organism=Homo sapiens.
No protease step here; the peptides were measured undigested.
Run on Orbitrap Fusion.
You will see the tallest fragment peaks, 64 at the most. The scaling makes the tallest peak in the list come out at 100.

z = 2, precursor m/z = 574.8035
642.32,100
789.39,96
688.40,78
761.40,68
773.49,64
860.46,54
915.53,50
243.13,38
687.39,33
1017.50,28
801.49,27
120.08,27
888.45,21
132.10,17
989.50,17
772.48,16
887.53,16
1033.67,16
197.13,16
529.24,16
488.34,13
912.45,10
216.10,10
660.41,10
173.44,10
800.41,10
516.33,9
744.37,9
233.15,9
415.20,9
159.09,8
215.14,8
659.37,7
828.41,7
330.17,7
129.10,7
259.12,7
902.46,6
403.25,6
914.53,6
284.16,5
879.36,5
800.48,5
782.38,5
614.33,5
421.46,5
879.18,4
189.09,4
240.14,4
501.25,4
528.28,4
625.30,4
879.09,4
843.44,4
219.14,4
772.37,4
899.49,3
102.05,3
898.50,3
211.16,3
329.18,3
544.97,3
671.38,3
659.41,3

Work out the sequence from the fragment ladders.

For precursor m/z 574.8035 and charge 2+: neutral mass 1147.592 Da.

For the b series, read from the N-terminus and start from a proton (1.007):
b ion 415.20: +414.19 = a stretch of undetermined residues
b ion 528.28: +113.08 = L/I
b ion 642.32: +114.04 = N
b ion 789.39: +147.07 = F
b ion 888.45: +99.06 = V
b ion 1017.50: +129.05 = E
From the last b ion to the whole peptide (MH+, less water): 113.09 = L/I

Sequence with mass gaps: <gap 414.19>LNFVEL. Read L as L or I.

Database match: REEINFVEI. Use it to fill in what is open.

- REE: calculated 414.186, observed 414.19
Whole peptide: calculated 1147.587 Da, measured 1147.592.

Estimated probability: 0.99
Assignments: 132.10 (y1 +I); 415.20 (b3 +REE); 528.28 (b4 +I); 642.32 (b5 +N); 789.39 (b6 +F); 888.45 (b7 +V); 1017.50 (b8 +E); 243.13 (y2-H2O); 625.30 (b5-NH3); 772.37 (b6-NH3); 614.33 (a5); 761.40 (a6); 860.46 (a7); 989.50 (a8); 102.05 (immonium E); 120.08 (immonium F)
Likely interfering peptide: RVFIGNLNTL, charge 2, m/z 573.84; its peaks: 233.15 (y2); 403.25 (b3); 516.33 (b4); 687.39 (b6); 800.48 (b7); 914.53 (b8)